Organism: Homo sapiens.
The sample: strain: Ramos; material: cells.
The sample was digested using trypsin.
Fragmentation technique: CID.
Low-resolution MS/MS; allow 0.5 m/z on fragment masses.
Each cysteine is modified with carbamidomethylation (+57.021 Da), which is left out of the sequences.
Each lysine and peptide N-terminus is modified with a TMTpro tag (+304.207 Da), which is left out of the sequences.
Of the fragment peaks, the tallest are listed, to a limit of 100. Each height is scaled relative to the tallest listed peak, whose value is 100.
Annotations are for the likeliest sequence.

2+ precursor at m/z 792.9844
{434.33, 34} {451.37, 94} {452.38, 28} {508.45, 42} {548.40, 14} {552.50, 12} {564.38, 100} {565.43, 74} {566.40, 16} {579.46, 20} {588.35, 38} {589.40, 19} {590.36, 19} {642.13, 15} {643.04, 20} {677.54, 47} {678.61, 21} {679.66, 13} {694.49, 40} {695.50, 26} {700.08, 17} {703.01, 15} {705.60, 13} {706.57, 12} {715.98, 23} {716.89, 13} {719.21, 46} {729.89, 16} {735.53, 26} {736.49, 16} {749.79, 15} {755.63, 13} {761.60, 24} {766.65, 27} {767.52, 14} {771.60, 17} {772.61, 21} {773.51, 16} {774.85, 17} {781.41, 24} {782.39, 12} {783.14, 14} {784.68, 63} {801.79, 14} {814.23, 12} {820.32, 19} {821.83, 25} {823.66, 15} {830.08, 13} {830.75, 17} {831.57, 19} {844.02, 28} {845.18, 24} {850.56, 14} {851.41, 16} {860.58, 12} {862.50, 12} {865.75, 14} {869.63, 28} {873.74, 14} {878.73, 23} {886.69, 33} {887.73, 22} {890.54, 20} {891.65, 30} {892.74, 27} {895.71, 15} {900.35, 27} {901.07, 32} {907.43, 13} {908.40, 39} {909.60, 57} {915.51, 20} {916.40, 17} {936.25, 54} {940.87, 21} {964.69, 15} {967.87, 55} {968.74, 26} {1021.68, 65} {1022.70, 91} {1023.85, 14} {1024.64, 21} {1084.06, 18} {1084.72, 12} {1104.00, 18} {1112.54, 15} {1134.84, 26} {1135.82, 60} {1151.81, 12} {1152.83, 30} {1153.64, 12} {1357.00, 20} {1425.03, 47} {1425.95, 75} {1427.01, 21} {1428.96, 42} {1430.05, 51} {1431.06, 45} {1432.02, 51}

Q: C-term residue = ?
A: Lysine, i.e. K.

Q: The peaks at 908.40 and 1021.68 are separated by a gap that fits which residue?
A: The residue mass of leucine or isoleucine (L/I) is 113.08, which matches the gap of 113.28.

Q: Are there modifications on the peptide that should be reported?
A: None.

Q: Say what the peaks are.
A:
451.37: y1
564.38: y2
677.54: y3
891.65: y5
1151.81: y7
434.33: b1
694.49: b3
908.40: b5
1021.68: b6
890.54: b5-H2O
452.38: y1 M+1
678.61: y3 M+1

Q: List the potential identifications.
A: EMETLILK - 0.95

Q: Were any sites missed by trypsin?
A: Zero missed sites.

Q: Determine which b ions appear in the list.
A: b1, b3, b5 and b6.

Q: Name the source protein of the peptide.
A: G2/mitotic-specific cyclin-B2 (CCNB2, O95067), residues 248 to 255.

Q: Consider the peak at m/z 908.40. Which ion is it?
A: The ion observed at m/z 908.40 is b5. It represents the first 5 residues (EMETL), charge 1+.